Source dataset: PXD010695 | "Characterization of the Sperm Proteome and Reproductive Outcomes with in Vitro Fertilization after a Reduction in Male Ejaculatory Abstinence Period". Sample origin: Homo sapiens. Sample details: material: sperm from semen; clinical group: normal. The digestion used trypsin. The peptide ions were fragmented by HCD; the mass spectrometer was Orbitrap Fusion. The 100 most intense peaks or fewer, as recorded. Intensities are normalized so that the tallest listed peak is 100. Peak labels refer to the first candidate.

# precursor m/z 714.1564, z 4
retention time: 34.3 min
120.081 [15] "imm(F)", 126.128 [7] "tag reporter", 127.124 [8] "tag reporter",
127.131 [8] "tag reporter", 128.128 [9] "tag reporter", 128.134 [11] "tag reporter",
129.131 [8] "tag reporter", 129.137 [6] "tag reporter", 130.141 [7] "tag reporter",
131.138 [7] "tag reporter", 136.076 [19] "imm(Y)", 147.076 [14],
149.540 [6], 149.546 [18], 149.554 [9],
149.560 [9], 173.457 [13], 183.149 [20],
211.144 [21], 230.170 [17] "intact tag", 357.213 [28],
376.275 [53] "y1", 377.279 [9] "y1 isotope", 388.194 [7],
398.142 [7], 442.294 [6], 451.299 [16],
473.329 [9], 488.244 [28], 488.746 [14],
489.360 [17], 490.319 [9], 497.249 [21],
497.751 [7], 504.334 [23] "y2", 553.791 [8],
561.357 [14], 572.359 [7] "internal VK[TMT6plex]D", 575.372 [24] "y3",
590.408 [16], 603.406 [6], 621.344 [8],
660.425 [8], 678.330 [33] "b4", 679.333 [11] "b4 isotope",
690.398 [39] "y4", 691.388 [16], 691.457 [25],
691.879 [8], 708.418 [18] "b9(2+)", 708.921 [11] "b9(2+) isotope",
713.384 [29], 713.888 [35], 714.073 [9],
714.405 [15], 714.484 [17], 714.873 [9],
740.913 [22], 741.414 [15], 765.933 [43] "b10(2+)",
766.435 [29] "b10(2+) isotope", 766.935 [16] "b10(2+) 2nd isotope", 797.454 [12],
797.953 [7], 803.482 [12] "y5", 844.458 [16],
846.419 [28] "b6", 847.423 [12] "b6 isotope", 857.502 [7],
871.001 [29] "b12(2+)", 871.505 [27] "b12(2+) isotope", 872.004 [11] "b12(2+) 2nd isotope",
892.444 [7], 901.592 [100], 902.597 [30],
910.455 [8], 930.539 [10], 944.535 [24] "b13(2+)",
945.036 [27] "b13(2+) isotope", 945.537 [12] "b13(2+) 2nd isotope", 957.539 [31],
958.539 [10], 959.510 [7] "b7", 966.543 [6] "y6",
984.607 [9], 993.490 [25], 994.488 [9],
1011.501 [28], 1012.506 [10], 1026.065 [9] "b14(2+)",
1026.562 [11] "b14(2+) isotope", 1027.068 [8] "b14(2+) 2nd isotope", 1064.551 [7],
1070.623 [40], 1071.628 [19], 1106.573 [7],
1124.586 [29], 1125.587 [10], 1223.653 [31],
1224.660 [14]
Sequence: [TMT6plex]-EGFDPAIVK[TMT6plex]DPLFYLDAQK[TMT6plex], very strong, 99%
Mods: a TMT 6/10/11-plex tag on the N-terminus, a TMT 6/10/11-plex tag on K9 and a TMT 6/10/11-plex tag on K19
Precursor error: +1.1 ppm
Explained intensity: 39%
Bonds covered: 12 of 18
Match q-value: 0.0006
Protein match: Long-chain fatty acid transport protein 4 (SLC27A4, Q6P1M0)